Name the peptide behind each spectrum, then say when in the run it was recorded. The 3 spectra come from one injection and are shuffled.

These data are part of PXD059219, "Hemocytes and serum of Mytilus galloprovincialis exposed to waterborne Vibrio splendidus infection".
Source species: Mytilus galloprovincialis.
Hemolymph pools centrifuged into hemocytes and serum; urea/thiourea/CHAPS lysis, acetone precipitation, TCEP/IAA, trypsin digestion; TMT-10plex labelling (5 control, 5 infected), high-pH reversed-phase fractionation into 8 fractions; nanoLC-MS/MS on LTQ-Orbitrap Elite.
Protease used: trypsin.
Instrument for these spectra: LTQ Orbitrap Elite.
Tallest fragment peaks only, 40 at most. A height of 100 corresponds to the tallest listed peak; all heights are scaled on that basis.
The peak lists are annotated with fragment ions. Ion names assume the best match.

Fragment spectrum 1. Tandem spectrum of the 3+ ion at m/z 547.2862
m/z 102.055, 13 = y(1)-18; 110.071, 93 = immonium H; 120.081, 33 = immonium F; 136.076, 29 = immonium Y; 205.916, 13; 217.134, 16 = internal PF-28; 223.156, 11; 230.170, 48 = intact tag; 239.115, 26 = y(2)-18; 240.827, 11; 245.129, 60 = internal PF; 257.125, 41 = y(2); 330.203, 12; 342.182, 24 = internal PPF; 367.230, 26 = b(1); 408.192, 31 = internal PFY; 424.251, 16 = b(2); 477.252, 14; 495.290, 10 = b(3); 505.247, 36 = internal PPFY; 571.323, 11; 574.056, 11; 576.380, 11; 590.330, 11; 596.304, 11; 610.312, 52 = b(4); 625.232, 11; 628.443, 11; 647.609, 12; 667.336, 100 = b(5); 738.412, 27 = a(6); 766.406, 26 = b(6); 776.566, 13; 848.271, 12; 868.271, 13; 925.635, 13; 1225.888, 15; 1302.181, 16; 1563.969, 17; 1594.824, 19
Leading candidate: [+229.1629]-HGADGVPPFYIHT
Confidence in the match: very strong
tR = 103.2 min

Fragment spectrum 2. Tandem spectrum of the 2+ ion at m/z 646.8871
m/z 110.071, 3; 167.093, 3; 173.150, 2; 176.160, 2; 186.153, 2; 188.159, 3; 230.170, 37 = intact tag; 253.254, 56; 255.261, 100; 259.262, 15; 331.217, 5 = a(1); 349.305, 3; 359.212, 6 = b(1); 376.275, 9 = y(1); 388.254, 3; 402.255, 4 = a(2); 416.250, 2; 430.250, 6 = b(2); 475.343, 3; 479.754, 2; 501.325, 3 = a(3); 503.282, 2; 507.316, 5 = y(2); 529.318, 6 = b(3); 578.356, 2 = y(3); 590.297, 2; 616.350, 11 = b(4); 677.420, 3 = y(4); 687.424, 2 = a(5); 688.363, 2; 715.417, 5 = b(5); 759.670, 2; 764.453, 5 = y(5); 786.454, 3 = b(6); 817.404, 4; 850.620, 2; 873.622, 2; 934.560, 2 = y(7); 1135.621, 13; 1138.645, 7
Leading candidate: [+229.1629]-Q[+0.9840]AVSVAMK[+229.1629]
Confidence in the match: very strong
tR = 88.2 min

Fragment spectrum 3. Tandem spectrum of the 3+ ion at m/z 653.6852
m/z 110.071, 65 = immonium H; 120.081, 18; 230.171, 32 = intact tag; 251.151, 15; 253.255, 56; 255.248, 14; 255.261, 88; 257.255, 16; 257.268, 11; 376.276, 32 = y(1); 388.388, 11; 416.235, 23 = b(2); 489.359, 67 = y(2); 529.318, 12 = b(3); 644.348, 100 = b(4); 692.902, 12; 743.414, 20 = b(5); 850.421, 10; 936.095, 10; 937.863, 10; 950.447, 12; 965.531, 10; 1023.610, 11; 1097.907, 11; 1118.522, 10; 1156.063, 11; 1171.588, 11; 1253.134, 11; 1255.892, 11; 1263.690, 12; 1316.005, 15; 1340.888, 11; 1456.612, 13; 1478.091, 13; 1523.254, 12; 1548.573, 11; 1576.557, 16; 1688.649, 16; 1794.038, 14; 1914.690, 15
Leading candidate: [+229.1629]-ADLDVTNM[+15.9949]NNHLK[+229.1629]
Confidence in the match: very strong
tR = 99.4 min